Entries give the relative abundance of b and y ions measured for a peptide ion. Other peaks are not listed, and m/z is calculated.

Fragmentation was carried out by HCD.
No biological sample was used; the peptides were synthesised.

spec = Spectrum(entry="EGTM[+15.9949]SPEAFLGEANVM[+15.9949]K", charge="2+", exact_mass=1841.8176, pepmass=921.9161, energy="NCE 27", peakList=[(147.113,80,"y1"),(187.071,20,"b2"),(288.119,70,"b3"),(294.148,310,"y2"),(393.217,120,"y3"),(435.154,120,"b4"),(507.260,210,"y4"),(522.186,180,"b5"),(578.297,260,"y5"),(619.239,30,"b6"),(661.326,250,"y12(2+)"),(704.842,80,"y13(2+)"),(707.339,110,"y6"),(748.282,50,"b7"),(764.361,790,"y7"),(778.360,80,"y14(2+)"),(819.319,90,"b8"),(828.884,50,"y15(2+)"),(857.395,20,"y16(2+)"),(877.445,500,"y8"),(966.387,90,"b9"),(1024.513,430,"y9"),(1079.471,90,"b10"),(1095.550,270,"y10"),(1136.493,10,"b11"),(1224.593,90,"y11"),(1265.535,20,"b12"),(1321.646,1000,"y12"),(1336.573,20,"b13"),(1408.678,300,"y13"),(1450.615,10,"b14"),(1549.684,20,"b15"),(1555.713,20,"y14")])

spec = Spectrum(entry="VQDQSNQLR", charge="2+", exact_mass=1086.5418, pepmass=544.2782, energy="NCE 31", peakList=[(175.119,90,"y1"),(228.134,320,"b2"),(288.203,60,"y2"),(343.161,60,"b3"),(416.262,40,"y3"),(494.744,70,"y8(2+)"),(530.305,80,"y4"),(617.337,250,"y5"),(745.395,230,"y6"),(860.422,1000,"y7"),(988.481,70,"y8")])

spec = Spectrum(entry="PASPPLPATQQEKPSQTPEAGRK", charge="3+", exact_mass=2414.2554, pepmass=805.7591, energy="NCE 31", peakList=[(147.113,62,"y1"),(169.097,450,"b2"),(256.129,375,"b3"),(329.188,12,"y6(2+)"),(353.182,38,"b4"),(431.272,50,"y4"),(535.783,112,"y10(2+)"),(563.319,125,"b6"),(599.831,62,"y11(2+)"),(657.368,262,"y6"),(728.381,38,"y13(2+)"),(758.416,112,"y7"),(792.410,38,"y14(2+)"),(842.934,112,"y15(2+)"),(878.453,50,"y16(2+)"),(926.979,1000,"y17(2+)"),(928.481,62,"b18(2+)"),(973.506,50,"y9"),(983.521,162,"y18(2+)"),(1032.048,625,"y19(2+)"),(1070.559,675,"y10"),(1080.574,700,"y20(2+)"),(1124.090,212,"y21(2+)"),(1159.609,125,"y22(2+)"),(1198.654,125,"y11"),(1327.696,50,"y12"),(1455.755,38,"y13")])

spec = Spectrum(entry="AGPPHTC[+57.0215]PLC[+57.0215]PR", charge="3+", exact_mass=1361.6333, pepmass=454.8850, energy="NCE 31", peakList=[(129.066,340,"b2"),(175.119,160,"y1"),(226.119,30,"b3"),(272.172,300,"y2"),(321.673,240,"y5(2+)"),(361.158,20,"b7(2+)"),(401.689,20,"y6(2+)"),(409.684,20,"b8(2+)"),(432.202,700,"y3"),(460.230,10,"b5"),(520.742,470,"y8(2+)"),(545.286,250,"y4"),(569.268,500,"y9(2+)"),(617.795,710,"y10(2+)"),(642.339,1000,"y5"),(646.305,270,"y11(2+)"),(721.309,70,"b7"),(802.370,380,"y6"),(903.418,640,"y7"),(931.445,10,"b9"),(1040.476,230,"y8"),(1137.529,330,"y9")])